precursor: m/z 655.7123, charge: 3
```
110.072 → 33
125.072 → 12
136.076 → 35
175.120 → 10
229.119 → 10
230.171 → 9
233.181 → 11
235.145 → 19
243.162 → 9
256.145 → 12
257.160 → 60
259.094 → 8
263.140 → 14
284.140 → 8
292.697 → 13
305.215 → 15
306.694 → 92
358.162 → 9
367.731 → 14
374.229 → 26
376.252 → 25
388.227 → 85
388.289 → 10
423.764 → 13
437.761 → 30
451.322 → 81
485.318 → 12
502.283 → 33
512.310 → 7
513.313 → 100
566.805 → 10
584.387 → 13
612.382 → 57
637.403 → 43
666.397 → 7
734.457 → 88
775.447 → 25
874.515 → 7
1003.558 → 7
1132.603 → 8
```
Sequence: [TMTpro]-AHVYVEEVPWK[TMTpro]
Confidence: confident, 99%
Modifications: a TMTpro tag on the N-terminus and a TMTpro tag on K11 | Chemical formula: C81[13C]14H143N17[15N]4O23 | Protein match: Uricase (Uox, P25688) | Species: Mus musculus | Precursor neutral mass: 1964.115 Da
Identified fragments: 110.072 [immonium H]; 136.076 [immonium Y]; 229.119 [internal-VE]; 235.145 [internal-VY-CO]; 256.145 [internal-PW-CO]; 257.160 [b2^2]; 259.094 [internal-EE]; 263.140 [internal-VY]; 284.140 [internal-PW]; 305.215 [whole tag]; 306.694 [b3^2]; 358.162 [internal-VEE]; 367.731 [y3^2]; 376.252 [b1]; 388.227 [b4^2]; 437.761 [b5^2]; 451.322 [y1]; 485.318 [a2]; 502.283 [b6^2]; 513.313 [b2]; 566.805 [b7^2]; 584.387 [a3]; 612.382 [b3]; 637.403 [y2]; 734.457 [y3]; 775.447 [b4]; 874.515 [b5]; 1003.558 [b6]; 1132.603 [b7]

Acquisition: The biological source of the sample is Mus musculus. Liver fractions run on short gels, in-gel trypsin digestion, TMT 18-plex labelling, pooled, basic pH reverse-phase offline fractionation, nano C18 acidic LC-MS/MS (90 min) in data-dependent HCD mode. Recorded for this sample: run type: fraction series; material: liver; fraction: 48. The peptides come from proteins digested with trypsin. Mass spectrometer Orbitrap Exploris 480, fragmentation HCD.